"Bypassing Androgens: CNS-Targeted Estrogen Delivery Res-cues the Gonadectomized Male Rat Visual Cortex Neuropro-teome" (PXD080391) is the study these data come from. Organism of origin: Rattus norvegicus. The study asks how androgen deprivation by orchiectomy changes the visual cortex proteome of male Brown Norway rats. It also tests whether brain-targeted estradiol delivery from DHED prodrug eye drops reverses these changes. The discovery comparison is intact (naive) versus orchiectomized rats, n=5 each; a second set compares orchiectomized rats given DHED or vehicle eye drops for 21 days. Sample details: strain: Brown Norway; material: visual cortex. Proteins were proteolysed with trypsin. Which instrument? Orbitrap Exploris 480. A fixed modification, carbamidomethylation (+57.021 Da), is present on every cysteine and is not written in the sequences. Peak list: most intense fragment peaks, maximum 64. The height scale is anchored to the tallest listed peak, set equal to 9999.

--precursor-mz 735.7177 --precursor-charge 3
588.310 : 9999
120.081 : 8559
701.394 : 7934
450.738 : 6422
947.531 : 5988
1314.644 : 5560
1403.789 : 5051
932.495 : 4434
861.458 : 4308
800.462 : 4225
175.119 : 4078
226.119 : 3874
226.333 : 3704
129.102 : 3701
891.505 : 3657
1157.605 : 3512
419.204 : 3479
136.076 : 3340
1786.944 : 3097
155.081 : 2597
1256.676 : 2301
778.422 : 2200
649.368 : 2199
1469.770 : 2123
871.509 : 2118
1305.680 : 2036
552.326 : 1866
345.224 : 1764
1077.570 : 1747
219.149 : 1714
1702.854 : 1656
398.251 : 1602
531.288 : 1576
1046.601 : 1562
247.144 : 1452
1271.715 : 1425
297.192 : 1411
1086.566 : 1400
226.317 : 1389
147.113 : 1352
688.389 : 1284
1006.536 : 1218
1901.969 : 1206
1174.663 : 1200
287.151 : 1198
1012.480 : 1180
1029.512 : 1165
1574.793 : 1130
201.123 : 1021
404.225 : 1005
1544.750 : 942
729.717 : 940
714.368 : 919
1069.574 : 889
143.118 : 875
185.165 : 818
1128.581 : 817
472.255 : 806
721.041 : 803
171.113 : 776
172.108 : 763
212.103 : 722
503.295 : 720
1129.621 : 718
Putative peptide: FRDLRPDEVADLFQVTQR
Probability correct: 0.99
Elemental formula: C97H153N29O30 | Calculated monoisotopic mass: 2204.1338 Da | Share of listed intensity explained: 36% | Cleavages seen: 13 of 17 | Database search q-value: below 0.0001 | Order not shown by the fragments: F1-R2, L4-R5, P6-D7, T16-Q17
What each peak is: 175.119 = y1 +R; 404.225 = y3 +TQ; 503.295 = y4 +V; 778.422 = y6 +FQ; 891.505 = y7 +L; 1006.536 = y8 +D; 1077.570 = y9 +A; 1305.680 = y11 +EV; 1786.944 = y15; 1901.969 = y16 +D; 419.204 = b3 +FRD; 688.389 = b5 +LR; 450.738 = b7++ +PD; 1029.512 = b8 +E; 1128.581 = b9 +V; 1314.644 = b11 +AD; 714.368 = b12++ +L; 1574.793 = b13 +F; 1702.854 = b14 +Q; 287.151 = b2-NH3; 1012.480 = b8-NH3; 729.717 = precursor-H2O+++; 120.081 = immonium F
Another precursor seems to contribute: QRLPGPPDAPGAVFVLGGEGLR (3+, m/z 735.07): 345.224 = y3; 398.251 = b3; 531.288 = y5; 552.326 = b5; 588.310 = y6; 701.394 = y7; 800.462 = y8; 861.458 = b8; 932.495 = b9; 947.531 = y9; 1046.601 = y10; 1086.566 = b11; 1157.605 = b12; 1174.663 = y12; 1256.676 = b13; 1271.715 = y13